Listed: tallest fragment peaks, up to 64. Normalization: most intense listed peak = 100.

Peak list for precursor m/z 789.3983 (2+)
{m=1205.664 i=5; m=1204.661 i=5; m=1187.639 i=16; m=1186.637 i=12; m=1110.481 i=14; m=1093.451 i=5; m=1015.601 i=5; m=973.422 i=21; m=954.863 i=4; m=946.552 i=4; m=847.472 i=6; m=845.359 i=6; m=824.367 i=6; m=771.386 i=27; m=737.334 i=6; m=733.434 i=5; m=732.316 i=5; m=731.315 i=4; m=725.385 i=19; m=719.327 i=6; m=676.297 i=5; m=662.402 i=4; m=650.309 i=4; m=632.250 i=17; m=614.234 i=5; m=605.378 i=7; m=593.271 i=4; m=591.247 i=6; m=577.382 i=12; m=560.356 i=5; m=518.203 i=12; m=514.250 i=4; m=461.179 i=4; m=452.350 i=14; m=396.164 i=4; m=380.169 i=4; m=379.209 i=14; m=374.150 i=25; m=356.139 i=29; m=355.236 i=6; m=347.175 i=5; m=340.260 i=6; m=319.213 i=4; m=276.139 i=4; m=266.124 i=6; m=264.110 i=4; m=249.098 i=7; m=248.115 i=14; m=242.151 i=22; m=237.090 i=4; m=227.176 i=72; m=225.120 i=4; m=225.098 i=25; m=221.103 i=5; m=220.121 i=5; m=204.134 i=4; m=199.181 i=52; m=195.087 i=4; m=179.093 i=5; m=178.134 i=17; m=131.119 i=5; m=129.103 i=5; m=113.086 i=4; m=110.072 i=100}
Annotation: 237.09 = y2 +SM, 374.15 = y3 +H, 461.18 = y4 +S, 518.20 = y5 +G, 632.25 = y6 +N, 731.32 = y7 +V, 845.36 = y8 +N, 973.42 = y10 +GA, 1110.48 = y11 +H, 227.18 = b2 +LL, 340.26 = b3 +L, 605.38 = b5 +QH, 662.40 = b6 +G, 733.43 = b7 +A, 847.47 = b8 +N, 946.55 = b9 +V, 1204.66 = b12 +NGS, 356.14 = y3-H2O, 614.23 = y6-H2O, 1093.45 = y11-NH3, 1186.64 = b12-H2O, 1187.64 = b12-NH3, 199.18 = a2, 577.38 = a5, 195.09 = internal HG, 225.10 = internal SH, 242.15 = internal LQ, 266.12 = internal QH, 355.24 = internal LLQ, 379.21 = internal LQH, 380.17 = internal HGAN, 396.16 = internal NGSH, 110.07 = H immonium, 1205.66 = b12 isotope
Ranking:
1. LLLQHGANVNGSHSM | 99%
Mass error: +2.6 ppm
Share of listed intensity explained: 72%
Cleavages seen: 12 of 14
Species: Homo sapiens

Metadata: The biological material was derived from Homo sapiens. For these spectra the fragmentation method was HCD.